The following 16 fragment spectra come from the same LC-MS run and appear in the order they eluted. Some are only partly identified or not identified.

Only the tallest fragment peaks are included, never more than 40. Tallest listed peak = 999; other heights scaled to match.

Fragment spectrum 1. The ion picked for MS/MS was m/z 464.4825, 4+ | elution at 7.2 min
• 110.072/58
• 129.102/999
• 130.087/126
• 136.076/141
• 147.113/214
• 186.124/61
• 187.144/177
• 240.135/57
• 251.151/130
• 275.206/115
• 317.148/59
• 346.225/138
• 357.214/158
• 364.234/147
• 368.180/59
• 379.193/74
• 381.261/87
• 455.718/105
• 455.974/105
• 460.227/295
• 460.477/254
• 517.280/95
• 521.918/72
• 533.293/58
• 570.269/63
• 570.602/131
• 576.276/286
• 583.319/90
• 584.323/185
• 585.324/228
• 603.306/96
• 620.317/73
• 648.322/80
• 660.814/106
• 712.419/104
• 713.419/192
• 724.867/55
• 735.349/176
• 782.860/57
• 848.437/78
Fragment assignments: -
Proposed peptide: unassigned

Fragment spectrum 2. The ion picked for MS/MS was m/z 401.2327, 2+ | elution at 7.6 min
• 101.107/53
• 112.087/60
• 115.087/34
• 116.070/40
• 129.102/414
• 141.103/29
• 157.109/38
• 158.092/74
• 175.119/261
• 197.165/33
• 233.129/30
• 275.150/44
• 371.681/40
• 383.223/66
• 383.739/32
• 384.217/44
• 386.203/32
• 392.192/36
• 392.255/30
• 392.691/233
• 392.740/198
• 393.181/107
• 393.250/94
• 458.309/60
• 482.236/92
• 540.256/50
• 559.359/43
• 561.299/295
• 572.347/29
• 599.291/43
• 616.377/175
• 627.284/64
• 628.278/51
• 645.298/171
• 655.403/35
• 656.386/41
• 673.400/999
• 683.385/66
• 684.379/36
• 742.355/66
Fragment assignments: -
Proposed peptide: no reliable match

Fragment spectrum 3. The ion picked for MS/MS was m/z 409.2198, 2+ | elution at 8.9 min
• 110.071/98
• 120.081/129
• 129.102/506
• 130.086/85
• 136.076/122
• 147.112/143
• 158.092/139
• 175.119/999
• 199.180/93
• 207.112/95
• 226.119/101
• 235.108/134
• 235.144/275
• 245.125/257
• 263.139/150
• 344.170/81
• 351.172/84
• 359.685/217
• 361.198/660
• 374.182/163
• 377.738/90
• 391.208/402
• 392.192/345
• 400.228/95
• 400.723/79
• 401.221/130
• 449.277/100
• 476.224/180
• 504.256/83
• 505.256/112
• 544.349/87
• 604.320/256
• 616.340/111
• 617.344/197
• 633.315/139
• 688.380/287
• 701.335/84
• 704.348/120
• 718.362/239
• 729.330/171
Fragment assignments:
m/z 158.092: y1-NH3+
m/z 175.119: y1+
m/z 344.170: y6-NH3++
m/z 505.256: y4+
m/z 633.315: y5+
m/z 704.348: y6+
Proposed peptide: IAQAQMR (0.80)

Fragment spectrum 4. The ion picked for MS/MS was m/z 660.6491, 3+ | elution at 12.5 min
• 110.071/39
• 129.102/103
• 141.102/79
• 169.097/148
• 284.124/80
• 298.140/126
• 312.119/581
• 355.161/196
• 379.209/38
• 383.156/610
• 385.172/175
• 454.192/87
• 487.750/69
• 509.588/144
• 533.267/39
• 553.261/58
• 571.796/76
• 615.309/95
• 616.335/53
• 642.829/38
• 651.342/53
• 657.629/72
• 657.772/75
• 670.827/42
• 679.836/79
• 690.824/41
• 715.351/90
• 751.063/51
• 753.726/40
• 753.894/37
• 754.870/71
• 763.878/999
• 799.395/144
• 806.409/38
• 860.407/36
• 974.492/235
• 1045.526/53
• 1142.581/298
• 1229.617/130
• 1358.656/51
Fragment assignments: -
Proposed peptide: unassigned

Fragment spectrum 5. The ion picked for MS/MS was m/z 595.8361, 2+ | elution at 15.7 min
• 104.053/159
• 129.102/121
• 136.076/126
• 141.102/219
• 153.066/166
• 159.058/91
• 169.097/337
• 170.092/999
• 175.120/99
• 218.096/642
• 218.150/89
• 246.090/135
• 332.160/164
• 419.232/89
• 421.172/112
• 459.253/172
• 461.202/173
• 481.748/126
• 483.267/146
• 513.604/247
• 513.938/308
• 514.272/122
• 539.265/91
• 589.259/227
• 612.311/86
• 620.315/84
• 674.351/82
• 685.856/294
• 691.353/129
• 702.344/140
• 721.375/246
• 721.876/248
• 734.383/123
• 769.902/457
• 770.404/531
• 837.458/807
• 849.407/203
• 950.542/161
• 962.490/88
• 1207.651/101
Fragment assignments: -
Proposed peptide: unidentified

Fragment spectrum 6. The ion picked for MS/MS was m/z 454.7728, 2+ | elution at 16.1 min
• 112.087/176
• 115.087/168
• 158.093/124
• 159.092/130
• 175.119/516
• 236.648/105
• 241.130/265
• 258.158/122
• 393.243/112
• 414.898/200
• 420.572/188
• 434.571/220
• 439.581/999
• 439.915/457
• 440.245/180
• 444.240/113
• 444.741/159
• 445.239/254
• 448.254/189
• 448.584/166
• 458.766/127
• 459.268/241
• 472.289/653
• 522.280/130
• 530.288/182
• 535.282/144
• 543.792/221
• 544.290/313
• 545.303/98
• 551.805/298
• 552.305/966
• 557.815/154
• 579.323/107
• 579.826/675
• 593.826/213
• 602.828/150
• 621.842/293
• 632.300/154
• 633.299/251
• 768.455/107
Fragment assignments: -
Proposed peptide: unknown

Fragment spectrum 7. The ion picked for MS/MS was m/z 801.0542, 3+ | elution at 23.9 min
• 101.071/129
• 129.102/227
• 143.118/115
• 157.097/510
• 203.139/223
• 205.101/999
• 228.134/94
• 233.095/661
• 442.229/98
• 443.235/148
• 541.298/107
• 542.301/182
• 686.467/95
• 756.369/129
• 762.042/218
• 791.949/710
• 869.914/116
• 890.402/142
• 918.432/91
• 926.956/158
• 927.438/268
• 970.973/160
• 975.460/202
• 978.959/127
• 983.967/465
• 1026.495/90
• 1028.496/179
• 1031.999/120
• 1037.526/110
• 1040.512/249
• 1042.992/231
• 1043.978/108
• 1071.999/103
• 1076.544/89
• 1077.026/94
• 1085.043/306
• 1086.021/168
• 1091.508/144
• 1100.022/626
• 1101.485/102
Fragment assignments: -
Proposed peptide: unknown

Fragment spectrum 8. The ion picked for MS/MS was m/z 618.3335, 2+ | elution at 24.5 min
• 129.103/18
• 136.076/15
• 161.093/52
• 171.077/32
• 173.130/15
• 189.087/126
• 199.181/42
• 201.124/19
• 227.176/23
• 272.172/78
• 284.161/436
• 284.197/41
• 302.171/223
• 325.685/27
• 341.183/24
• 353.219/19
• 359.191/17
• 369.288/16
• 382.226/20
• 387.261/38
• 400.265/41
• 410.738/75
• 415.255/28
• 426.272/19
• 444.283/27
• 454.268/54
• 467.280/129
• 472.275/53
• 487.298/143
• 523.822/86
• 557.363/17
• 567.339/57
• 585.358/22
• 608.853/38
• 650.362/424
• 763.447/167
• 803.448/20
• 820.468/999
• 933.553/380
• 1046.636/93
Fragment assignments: -
Proposed peptide: no confident match
Several fragments fit a peptide of similar m/z: TSLLGIYSKPR (2+, m/z 617.86): b2+ 189.087, y2+ 272.172, b3+ 302.171, y3+ 400.265, b4+ 415.255, b5+ 472.275, y4+ 487.298, b6+ 585.358, y5+ 650.362, y6+ 763.447, y7+ 820.468, y8+ 933.553, y9+ 1046.636

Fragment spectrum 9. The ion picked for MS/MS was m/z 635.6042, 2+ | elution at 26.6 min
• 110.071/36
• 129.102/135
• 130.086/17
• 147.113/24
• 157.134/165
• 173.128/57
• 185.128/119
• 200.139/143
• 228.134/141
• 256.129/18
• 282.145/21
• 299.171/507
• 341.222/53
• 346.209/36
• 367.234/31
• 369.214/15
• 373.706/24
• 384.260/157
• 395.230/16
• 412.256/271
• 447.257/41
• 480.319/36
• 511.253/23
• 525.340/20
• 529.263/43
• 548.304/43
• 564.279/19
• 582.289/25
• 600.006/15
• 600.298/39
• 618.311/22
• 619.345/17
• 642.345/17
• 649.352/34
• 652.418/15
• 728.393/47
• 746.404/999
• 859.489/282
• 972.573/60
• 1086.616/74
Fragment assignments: -
Proposed peptide: unidentified

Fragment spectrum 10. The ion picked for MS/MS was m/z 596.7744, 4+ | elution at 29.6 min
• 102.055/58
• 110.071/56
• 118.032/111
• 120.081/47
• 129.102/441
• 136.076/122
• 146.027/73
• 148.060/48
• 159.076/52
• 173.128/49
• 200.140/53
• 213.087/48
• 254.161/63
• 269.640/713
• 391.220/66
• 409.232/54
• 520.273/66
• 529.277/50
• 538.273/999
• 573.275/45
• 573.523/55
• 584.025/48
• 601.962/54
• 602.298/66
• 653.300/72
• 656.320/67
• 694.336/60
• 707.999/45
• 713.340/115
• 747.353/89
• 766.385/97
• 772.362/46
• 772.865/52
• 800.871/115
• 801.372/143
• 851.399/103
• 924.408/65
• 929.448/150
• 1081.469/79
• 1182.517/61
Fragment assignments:
m/z 102.055: E immonium
m/z 110.071: H immonium
m/z 118.032: a1+
m/z 120.081: F immonium
m/z 136.076: Y immonium
m/z 146.027: b1+
m/z 148.060: y1+
m/z 159.076: internal TG
m/z 200.140: internal AK
m/z 213.087: internal DP
m/z 254.161: internal PR
m/z 269.640: y4++
m/z 391.220: internal PRH
m/z 520.273: internal KYID
m/z 529.277: y8++
m/z 538.273: y4+
m/z 601.962: y15+++
m/z 602.298: y15+++ iso1
m/z 653.300: y5+
m/z 656.320: y16+++
m/z 694.336: y17+++
m/z 713.340: y18+++
m/z 766.385: y6+
m/z 929.448: y7+
Proposed peptide: (ac)-CTGNYGRFDEAAKYIDPRHE (0.75); or CTGNYGRFDEAAK(ac)YIDPRHE (0.20)
The fragments leave the site open.
Species: Akkermansia muciniphila

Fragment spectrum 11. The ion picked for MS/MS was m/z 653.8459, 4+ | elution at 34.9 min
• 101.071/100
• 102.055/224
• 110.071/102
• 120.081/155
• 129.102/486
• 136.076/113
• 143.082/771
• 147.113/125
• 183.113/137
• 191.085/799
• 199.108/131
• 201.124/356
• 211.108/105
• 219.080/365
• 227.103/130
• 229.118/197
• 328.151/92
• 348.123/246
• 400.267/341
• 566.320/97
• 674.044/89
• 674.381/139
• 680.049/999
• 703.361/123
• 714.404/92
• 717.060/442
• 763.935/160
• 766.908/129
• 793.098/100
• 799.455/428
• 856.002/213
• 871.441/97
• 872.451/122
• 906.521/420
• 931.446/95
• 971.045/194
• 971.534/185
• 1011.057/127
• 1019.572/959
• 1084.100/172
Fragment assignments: -
Proposed peptide: none found

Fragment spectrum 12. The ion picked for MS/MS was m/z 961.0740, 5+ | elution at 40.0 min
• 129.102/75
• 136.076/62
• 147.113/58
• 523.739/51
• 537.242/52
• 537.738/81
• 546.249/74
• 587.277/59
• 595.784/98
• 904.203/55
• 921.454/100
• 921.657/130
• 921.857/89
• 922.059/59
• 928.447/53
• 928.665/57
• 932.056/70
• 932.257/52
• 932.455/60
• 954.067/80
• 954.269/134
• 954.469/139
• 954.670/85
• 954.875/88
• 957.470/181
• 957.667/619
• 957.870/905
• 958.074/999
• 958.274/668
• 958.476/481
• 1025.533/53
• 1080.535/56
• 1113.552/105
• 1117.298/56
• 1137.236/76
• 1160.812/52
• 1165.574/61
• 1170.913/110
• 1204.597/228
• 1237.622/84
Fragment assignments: -
Proposed peptide: unknown

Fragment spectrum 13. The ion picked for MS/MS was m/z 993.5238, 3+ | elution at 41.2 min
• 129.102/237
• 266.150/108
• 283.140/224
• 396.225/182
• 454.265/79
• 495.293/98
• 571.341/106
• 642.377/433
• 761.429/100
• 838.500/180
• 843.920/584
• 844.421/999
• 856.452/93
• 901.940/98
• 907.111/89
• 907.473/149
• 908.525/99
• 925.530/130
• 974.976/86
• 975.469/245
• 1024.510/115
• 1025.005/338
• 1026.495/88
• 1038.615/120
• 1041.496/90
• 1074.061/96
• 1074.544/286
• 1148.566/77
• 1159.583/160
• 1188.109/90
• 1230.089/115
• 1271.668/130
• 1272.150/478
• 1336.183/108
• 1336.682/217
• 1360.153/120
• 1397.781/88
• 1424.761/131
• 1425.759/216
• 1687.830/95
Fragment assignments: -
Proposed peptide: not identified
Several fragments fit a peptide of similar m/z: RLMGLAPVSLEEGAPANLVVFDPEGETPVTDETLRSR (4+, m/z 992.27): b5+ 571.341, b6+ 642.377, y6+ 761.429, b8+ 838.500, b9+ 925.530, b10+ 1038.615, b14+ 1424.761

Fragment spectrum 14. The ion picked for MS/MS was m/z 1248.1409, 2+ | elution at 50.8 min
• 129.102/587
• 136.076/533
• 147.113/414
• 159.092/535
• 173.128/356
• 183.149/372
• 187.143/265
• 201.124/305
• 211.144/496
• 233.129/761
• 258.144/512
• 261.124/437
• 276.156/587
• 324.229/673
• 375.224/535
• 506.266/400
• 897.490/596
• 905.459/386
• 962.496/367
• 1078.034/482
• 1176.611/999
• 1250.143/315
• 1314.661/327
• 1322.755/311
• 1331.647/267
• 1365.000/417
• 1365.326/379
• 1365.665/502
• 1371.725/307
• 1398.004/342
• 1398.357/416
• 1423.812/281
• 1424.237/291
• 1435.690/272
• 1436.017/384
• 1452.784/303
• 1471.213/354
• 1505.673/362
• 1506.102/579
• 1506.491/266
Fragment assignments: -
Proposed peptide: unassigned

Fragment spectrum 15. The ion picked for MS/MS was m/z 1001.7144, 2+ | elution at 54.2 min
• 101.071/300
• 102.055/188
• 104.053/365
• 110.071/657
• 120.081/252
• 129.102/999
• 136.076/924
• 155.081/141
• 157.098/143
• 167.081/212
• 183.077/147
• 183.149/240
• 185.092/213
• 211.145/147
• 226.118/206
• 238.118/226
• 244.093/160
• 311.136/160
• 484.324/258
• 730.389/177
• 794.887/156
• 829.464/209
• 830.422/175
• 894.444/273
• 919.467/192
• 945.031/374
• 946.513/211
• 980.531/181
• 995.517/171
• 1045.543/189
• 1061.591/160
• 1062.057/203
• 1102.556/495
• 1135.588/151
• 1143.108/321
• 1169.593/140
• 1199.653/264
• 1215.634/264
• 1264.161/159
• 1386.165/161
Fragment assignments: -
Proposed peptide: unidentified

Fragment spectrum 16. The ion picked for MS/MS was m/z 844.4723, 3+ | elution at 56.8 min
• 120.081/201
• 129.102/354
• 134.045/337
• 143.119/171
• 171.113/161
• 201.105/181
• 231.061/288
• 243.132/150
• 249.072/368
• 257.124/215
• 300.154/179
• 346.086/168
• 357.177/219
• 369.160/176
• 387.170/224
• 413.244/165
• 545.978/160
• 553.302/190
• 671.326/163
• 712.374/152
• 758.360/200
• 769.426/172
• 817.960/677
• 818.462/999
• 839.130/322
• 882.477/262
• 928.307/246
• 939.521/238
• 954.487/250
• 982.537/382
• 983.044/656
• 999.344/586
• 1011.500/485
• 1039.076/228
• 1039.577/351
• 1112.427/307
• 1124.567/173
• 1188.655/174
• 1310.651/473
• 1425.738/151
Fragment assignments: -
Proposed peptide: unidentified

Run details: Taxonomy: Akkermansia muciniphila ATCC BAA-835. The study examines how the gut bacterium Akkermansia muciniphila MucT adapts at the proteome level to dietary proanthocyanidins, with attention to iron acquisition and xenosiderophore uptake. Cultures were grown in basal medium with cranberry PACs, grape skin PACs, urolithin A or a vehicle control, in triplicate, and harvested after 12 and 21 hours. Sample details: strain: MucT (ATCC BAA-835); material: cells; medium: basal medium; treatment: vehicle control; time: 12 h. The peptides result from digestion with trypsin. For these measurements the instrument was Orbitrap Exploris 480 and fragmentation was done by HCD.